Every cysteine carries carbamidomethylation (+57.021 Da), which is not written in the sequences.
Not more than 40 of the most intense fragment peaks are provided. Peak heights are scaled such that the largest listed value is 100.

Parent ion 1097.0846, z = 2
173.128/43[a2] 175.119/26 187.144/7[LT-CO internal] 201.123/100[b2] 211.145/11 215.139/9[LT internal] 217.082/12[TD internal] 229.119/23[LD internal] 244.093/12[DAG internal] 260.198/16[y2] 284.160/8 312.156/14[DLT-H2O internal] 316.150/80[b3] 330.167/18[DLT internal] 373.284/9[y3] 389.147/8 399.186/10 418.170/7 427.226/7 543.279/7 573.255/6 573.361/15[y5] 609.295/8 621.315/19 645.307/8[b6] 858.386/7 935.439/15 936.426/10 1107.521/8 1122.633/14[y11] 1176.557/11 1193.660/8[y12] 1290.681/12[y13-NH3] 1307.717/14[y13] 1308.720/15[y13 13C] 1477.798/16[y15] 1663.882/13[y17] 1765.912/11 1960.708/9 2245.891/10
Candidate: SLDLTDAGINAGNAGHLAELLK
Confidence in the match: 0.99
PTMs: none; Formula: C94H157N27O33; Theoretical neutral mass: 2192.1437 Da; Matched intensity: 70%; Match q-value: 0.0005; Protein: Uncharacterized protein (CHLRE_01g022750v5, A0A2K3E663); Residues: 1587-1608; Species: Chlamydomonas reinhardtii; Order not fixed by the main ion series: S1-L2, L4-T5, G8-I9, G12-L17, A18-E19, L21-K22

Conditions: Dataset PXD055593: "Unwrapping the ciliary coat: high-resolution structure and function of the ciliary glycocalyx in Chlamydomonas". The specimen is from Chlamydomonas reinhardtii. Isolated cilia lysed in Tris/SDS buffer with sonication, 60 µg protein digested with trypsin and desalted; nano-LC on a 50 cm C18 column, Q Exactive HF, in-source collision-induced dissociation MS/MS for N-glycopeptide identification. Sample conditions: strain: M32; genotype: wild type; material: isolated cilia. Protease for the digest: trypsin. Fragment spectra were generated by HCD and measured on Q Exactive HF.